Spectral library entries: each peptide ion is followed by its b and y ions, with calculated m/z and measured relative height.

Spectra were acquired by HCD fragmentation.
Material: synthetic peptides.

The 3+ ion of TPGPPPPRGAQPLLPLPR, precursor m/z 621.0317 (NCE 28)
175.119 ... 129 (y1)
199.108 ... 1091 (b2)
241.658 ... 127 (y4++)
256.129 ... 564 (b3)
272.172 ... 112 (y2)
298.200 ... 43 (y5++)
353.182 ... 289 (b4)
403.268 ... 341 (y7++)
450.235 ... 37 (b5)
482.309 ... 1324 (y4)
528.783 ... 314 (b11++)
595.393 ... 450 (y5)
633.851 ... 235 (b13++)
657.904 ... 269 (y12++)
690.393 ... 228 (b14++)
706.430 ... 2842 (y13++)
708.477 ... 127 (y6)
754.957 ... 10000 (y14++)
803.483 ... 2258 (y15++)
805.529 ... 743 (y7)
831.994 ... 7231 (y16++)
880.520 ... 227 (y17++)
1056.558 ... 159 (b11)

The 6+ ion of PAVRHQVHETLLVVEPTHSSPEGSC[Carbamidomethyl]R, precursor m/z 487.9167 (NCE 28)
169.097 ... 466 (b2)
175.119 ... 492 (y1)
211.594 ... 709 (y3++)
240.105 ... 481 (y4++)
268.166 ... 137 (b3)
335.150 ... 1423 (y2)
352.190 ... 185 (b9+++)
353.153 ... 314 (y6++)
385.872 ... 1019 (b10+++)
405.512 ... 137 (y11+++)
422.182 ... 1464 (y3)
423.567 ... 875 (b11+++)
461.261 ... 1070 (b12+++)
463.259 ... 279 (b8++)
479.203 ... 7275 (y4)
494.284 ... 174 (b13+++)
508.714 ... 180 (y9++)
527.781 ... 657 (b9++)
559.238 ... 145 (y10++)
578.305 ... 1953 (b10++)
607.765 ... 1573 (y11++)
608.246 ... 1346 (y5)
634.847 ... 6147 (b11++)
636.355 ... 383 (b17+++)
691.389 ... 10000 (b12++)
705.298 ... 244 (y6)
721.820 ... 180 (y13++)
740.923 ... 5029 (b13++)
790.457 ... 598 (b14++)
792.331 ... 240 (y7)
854.978 ... 173 (b15++)
879.362 ... 286 (y8)

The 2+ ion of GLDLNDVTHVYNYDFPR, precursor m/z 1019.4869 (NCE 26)
171.113 ... 556 (b2)
175.119 ... 858 (y1)
272.172 ... 2445 (y2)
286.140 ... 2820 (b3)
399.224 ... 635 (b4)
419.240 ... 9937 (y3)
513.267 ... 381 (b5)
534.267 ... 1073 (y4)
605.786 ... 825 (y9++)
628.294 ... 1423 (b6)
656.309 ... 514 (y10++)
697.330 ... 1610 (y5)
705.844 ... 997 (y11++)
727.362 ... 1113 (b7)
763.357 ... 1151 (y12++)
811.373 ... 3198 (y6)
820.379 ... 2327 (y13++)
828.410 ... 854 (b8)
876.921 ... 5176 (y14++)
934.434 ... 2983 (y15++)
965.469 ... 3054 (b9)
974.437 ... 10000 (y7)
990.976 ... 358 (y16++)
1064.537 ... 5459 (b10)
1073.505 ... 5190 (y8)
1210.564 ... 5884 (y9)
1227.600 ... 1427 (b11)
1311.612 ... 7271 (y10)
1341.643 ... 626 (b12)
1410.680 ... 1718 (y11)
1504.707 ... 540 (b13)
1525.707 ... 1382 (y12)
1619.734 ... 3374 (b14)
1639.750 ... 1166 (y13)
1766.802 ... 941 (b15)

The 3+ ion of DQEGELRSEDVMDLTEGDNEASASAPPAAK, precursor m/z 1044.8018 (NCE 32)
147.113 ... 383 (y1)
218.150 ... 443 (y2)
244.093 ... 1350 (b2)
289.187 ... 298 (y3)
373.135 ... 448 (b3)
386.240 ... 1533 (y4)
430.157 ... 163 (b4)
483.293 ... 10000 (y5)
554.330 ... 903 (y6)
580.247 ... 369 (b10++)
629.781 ... 217 (b11++)
641.362 ... 1268 (y7)
695.301 ... 159 (b12++)
712.399 ... 1050 (y8)
752.815 ... 401 (b13++)
799.431 ... 1589 (y9)
828.385 ... 631 (b7)
870.468 ... 1372 (y10)
999.511 ... 439 (y11)
1044.459 ... 620 (b9)
1113.553 ... 368 (y12)
1159.486 ... 1315 (b10)
1228.580 ... 342 (y13)
1258.555 ... 886 (b11)
1285.602 ... 936 (y14)
1389.595 ... 735 (b12)
1414.645 ... 262 (y15)
1504.622 ... 1216 (b13)
1515.692 ... 288 (y16)
1617.706 ... 345 (b14)

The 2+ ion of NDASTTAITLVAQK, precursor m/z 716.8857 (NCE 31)
147.113 ... 1392 (y1)
230.077 ... 10000 (b2)
275.171 ... 1031 (y2)
301.114 ... 7100 (b3)
346.208 ... 4216 (y3)
388.146 ... 1188 (b4)
445.277 ... 2751 (y4)
558.361 ... 1409 (y5)
590.242 ... 355 (b6)
659.409 ... 4087 (y6)
661.279 ... 193 (b7)
772.493 ... 3989 (y7)
843.530 ... 4055 (y8)
944.578 ... 4614 (y9)
1045.625 ... 3940 (y10)
1132.657 ... 4795 (y11)
1203.694 ... 1851 (y12)

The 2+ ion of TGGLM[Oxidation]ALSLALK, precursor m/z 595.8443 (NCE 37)
147.113 ... 4236 (y1)
159.076 ... 3657 (b2)
216.098 ... 10000 (b3)
260.197 ... 3064 (y2)
329.182 ... 1427 (b4)
331.234 ... 3274 (y3)
431.757 ... 706 (y8++)
444.318 ... 1559 (y4)
476.217 ... 478 (b5)
488.299 ... 305 (y9++)
531.350 ... 4094 (y5)
547.254 ... 340 (b6)
644.434 ... 3279 (y6)
660.339 ... 163 (b7)
715.471 ... 6162 (y7)
747.371 ... 113 (b8)
860.455 ... 64 (b9)
862.507 ... 2622 (y8)
975.591 ... 152 (y9)
1032.612 ... 193 (y10)
1089.634 ... 128 (y11)

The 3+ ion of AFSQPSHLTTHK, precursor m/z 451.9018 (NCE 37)
147.113 ... 5815 (y1)
219.113 ... 8203 (b2)
284.172 ... 6826 (y2)
306.145 ... 735 (b3)
368.709 ... 6519 (y6++)
378.177 ... 121 (b7++)
385.219 ... 3916 (y3)
412.225 ... 4277 (y7++)
460.751 ... 9771 (y8++)
486.267 ... 7593 (y4)
535.767 ... 152 (b10++)
568.296 ... 463 (y10++)
599.351 ... 5879 (y5)
641.831 ... 81 (y11++)
736.410 ... 3142 (y6)
823.442 ... 3262 (y7)
920.495 ... 10000 (y8)

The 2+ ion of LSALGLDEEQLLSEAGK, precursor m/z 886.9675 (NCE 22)
147.113 ... 709 (y1)
201.123 ... 865 (b2)
204.134 ... 3777 (y2)
272.160 ... 5303 (b3)
275.171 ... 3965 (y3)
385.245 ... 3962 (b4)
404.214 ... 2947 (y4)
442.266 ... 3958 (b5)
491.246 ... 10000 (y5)
555.350 ... 3423 (b6)
604.330 ... 3777 (y6)
666.338 ... 215 (y12++)
670.377 ... 1721 (b7)
694.849 ... 494 (y13++)
717.414 ... 2192 (y7)
751.391 ... 4749 (y14++)
786.909 ... 3794 (y15++)
799.420 ... 895 (b8)
830.425 ... 895 (y16++)
845.473 ... 2333 (y8)
928.462 ... 897 (b9)
974.515 ... 2321 (y9)
1056.521 ... 1168 (b10)
1103.558 ... 2397 (y10)
1169.605 ... 1534 (b11)
1218.585 ... 7490 (y11)
1282.689 ... 1425 (b12)
1331.669 ... 2515 (y12)
1369.721 ... 419 (b13)
1388.690 ... 7964 (y13)
1498.764 ... 444 (b14)
1501.774 ... 774 (y14)
1569.801 ... 544 (b15)
1572.812 ... 350 (y15)

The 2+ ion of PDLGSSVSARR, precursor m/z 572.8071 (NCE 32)
175.119 ... 1920 (y1)
213.087 ... 1705 (b2)
326.171 ... 472 (b3)
381.714 ... 199 (y7++)
383.193 ... 149 (b4)
410.225 ... 440 (y8++)
466.767 ... 10000 (y9++)
489.289 ... 200 (y4)
524.281 ... 616 (y10++)
675.390 ... 353 (y6)
762.422 ... 228 (y7)
819.443 ... 765 (y8)
970.495 ... 639 (b10)
1047.554 ... 336 (y10)

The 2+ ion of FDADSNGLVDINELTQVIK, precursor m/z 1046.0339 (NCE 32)
147.113 ... 2292 (y1)
260.197 ... 2729 (y2)
263.103 ... 6968 (b2)
334.140 ... 1421 (b3)
359.265 ... 2051 (y3)
449.167 ... 2944 (b4)
487.324 ... 2871 (y4)
588.372 ... 3965 (y5)
701.456 ... 2861 (y6)
830.498 ... 1714 (y7)
919.416 ... 1368 (b9)
944.541 ... 5479 (y8)
1057.625 ... 2903 (y9)
1172.652 ... 10000 (y10)
1271.721 ... 6470 (y11)
1441.826 ... 3164 (y13)

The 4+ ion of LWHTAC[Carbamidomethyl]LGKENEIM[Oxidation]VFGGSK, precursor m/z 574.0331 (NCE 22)
147.113 ... 51 (y1)
219.118 ... 118 (b3++)
248.132 ... 281 (y5++)
291.166 ... 151 (y3)
297.666 ... 328 (y6++)
300.171 ... 175 (b2)
305.161 ... 125 (b5++)
348.188 ... 1180 (y4)
371.184 ... 1571 (y7++)
385.176 ... 321 (b6++)
427.726 ... 998 (y8++)
437.230 ... 203 (b3)
441.718 ... 207 (b7++)
471.234 ... 537 (y13+++)
480.563 ... 1613 (b12+++)
495.256 ... 2482 (y5)
508.929 ... 989 (y14+++)
518.257 ... 1009 (b13+++)
538.277 ... 69 (b4)
549.268 ... 69 (y10++)
567.269 ... 3264 (b14+++)
594.325 ... 4053 (y6)
598.798 ... 89 (b10++)
600.292 ... 299 (b15+++)
609.314 ... 172 (b5)
619.634 ... 50 (y17+++)
655.819 ... 443 (b11++)
665.320 ... 508 (y18+++)
677.837 ... 52 (y12++)
706.348 ... 1045 (y13++)
720.340 ... 10000 (b12++)
727.347 ... 401 (y19+++)
741.360 ... 6182 (y7)
762.890 ... 607 (y14++)
769.345 ... 367 (b6)
776.882 ... 2413 (b13++)
842.905 ... 193 (y15++)
850.400 ... 1237 (b14++)
854.444 ... 144 (y8)
882.429 ... 240 (b7)
899.934 ... 529 (b15++)
939.451 ... 72 (b8)

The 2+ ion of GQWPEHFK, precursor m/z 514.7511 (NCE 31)
147.113 ... 2903 (y1)
186.087 ... 6230 (b2)
294.181 ... 795 (y2)
329.171 ... 685 (y5++)
372.167 ... 720 (b3)
422.211 ... 1615 (y6++)
431.240 ... 2079 (y3)
560.283 ... 878 (y4)
657.336 ... 10000 (y5)
843.415 ... 4211 (y6)

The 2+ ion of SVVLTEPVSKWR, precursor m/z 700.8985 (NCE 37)
175.119 ... 2407 (y1)
187.108 ... 7168 (b2)
286.176 ... 4150 (b3)
361.198 ... 585 (y2)
386.727 ... 1338 (y6++)
399.260 ... 159 (b4)
489.293 ... 372 (y3)
558.314 ... 179 (y9++)
576.325 ... 1076 (y4)
607.848 ... 129 (y10++)
675.394 ... 476 (y5)
772.446 ... 10000 (y6)
901.489 ... 2561 (y7)
1002.537 ... 5923 (y8)
1115.621 ... 3660 (y9)
1214.689 ... 1252 (y10)

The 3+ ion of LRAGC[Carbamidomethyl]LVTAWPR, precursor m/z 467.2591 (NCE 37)
175.119 ... 2036 (y1)
229.629 ... 134 (y3++)
270.192 ... 388 (b2)
272.172 ... 2595 (y2)
279.644 ... 600 (b5++)
336.187 ... 163 (b6++)
341.230 ... 68 (b3)
398.251 ... 854 (b4)
458.251 ... 2629 (y3)
529.288 ... 2952 (y4)
558.282 ... 6187 (b5)
630.336 ... 10000 (y5)
671.366 ... 4656 (b6)
729.404 ... 1295 (y6)
770.434 ... 659 (b7)
842.488 ... 128 (y7)
871.482 ... 78 (b8)